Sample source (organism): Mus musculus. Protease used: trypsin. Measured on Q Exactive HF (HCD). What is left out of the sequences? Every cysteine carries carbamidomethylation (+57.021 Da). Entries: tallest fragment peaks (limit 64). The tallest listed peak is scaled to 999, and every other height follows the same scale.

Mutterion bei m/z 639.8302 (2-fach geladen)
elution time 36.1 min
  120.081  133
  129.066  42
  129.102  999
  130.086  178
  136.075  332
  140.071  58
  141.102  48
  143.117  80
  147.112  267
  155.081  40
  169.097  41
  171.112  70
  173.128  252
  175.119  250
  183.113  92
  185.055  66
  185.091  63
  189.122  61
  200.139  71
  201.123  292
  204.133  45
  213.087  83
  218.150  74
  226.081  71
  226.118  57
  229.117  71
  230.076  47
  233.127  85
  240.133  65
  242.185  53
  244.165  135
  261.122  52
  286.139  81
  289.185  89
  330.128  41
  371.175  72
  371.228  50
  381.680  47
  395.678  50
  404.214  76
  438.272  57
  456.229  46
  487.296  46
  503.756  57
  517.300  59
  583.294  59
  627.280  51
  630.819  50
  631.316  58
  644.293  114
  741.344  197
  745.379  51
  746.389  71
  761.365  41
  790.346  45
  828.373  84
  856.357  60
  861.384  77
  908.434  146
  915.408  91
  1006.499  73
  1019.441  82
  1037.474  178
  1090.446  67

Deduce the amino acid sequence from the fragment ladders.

The precursor appears at m/z 639.8302 with charge 2+; its neutral mass is 1277.646 Da.

Stepping through the y ions from the C-terminus, beginning from water plus a proton (19.018):
y1 147.112: +128.094 = K
y2 218.150: +71.038 = A
y3 289.185: +71.035 = A
y4 404.214: +115.029 = D
y5 517.300: +113.086 = L/I
y7 761.365: +244.065 = maybe D + E; order not shown
y8 908.434: +147.069 = F
y9 1037.474: +129.040 = E
Beyond the last y ion, up to the whole peptide (MH+): 241.18 = maybe K + L/I; order not shown

Reading the b ions from the N-terminus, with a proton (1.007) as the start:
b2 242.185: +241.178 = maybe K + L/I; order not shown
b3 371.228: +129.043 = E

What the steps support is [241.178 Da]EF[244.065 Da]LDAAK; they leave the rest open. Read L as L or I.

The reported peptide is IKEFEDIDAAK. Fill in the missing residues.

IK weighs 241.179, for the gap of 241.178.
ED weighs 244.070, for the gap of 244.065.
Peptide mass: 1277.650 Da (calculated).

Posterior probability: 99%
Labelled peaks: 129.102 -> y1-H2O+ | 201.123 -> y2-NH3+ | 147.112 -> y1+ | 1037.474 -> y9+ | 130.086 -> y1-NH3+ | 908.434 -> y8+ | 120.081 -> Imm-F | 289.185 -> y3+ | 404.214 -> y4+ | 218.150 -> y2+ | 200.139 -> y2-H2O+ | 583.294 -> y10++ | 517.300 -> y5+ | 631.316 -> prec-NH3++ | 242.185 -> b2+ | 630.819 -> prec-H2O++ | 371.228 -> b3+ | 761.365 -> y7+
Further peaks fit a co-eluting peptide: ETENQGLDISSPGMSGHR (3+, m/z 638.96): 175.119 -> y1+ | 456.229 -> y4+ | 644.293 -> y6+ | 741.344 -> y7+ | 828.373 -> y8+ | 915.408 -> y9+